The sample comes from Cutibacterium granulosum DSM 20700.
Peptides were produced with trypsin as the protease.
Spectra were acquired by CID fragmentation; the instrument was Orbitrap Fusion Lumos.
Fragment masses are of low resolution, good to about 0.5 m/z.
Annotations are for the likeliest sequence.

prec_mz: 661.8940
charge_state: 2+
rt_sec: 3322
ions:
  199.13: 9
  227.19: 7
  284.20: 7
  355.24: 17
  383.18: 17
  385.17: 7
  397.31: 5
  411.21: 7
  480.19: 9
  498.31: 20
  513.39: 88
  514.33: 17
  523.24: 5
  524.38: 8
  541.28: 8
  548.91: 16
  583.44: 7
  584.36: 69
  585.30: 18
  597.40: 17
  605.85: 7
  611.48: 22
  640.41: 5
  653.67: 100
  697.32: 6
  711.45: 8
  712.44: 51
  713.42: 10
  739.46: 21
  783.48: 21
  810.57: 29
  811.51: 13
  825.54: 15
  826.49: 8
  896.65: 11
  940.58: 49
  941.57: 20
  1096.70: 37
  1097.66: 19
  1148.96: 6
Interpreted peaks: y4 513.39, y5 +A 584.36, y6 +Q 712.44, y7 +I 825.54, y8 +D 940.58, y10 +GV 1096.70, y10++ 548.91, b2 +LI 227.19, b3 +G 284.20, b4 +V 383.18, b5 +D 498.31, b6 +I 611.48, b7 +Q 739.46, b8 +A 810.57, b5-H2O 480.19, a2 199.13, a4 355.24, a6 583.44, a7 711.45, y4 M+1 514.33, y5 M+1 585.30, y6 M+1 713.42, b8 M+1 811.51, y7 M+1 826.49, y8 M+1 941.57, y10 M+1 1097.66
Proposed sequence: LIGVDIQAPLQR
Probability correct: 99%
Calculated mass: 1321.7718 Da; Intensity explained: 74%; Cleavages seen: 7 of 11; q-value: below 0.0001; Protein: Aspartate--tRNA(Asp/Asn) ligase (aspS, U1FEL5); Residues: 260-271; Organism: Cutibacterium granulosum; Order not fixed by the main ion series: P9-R12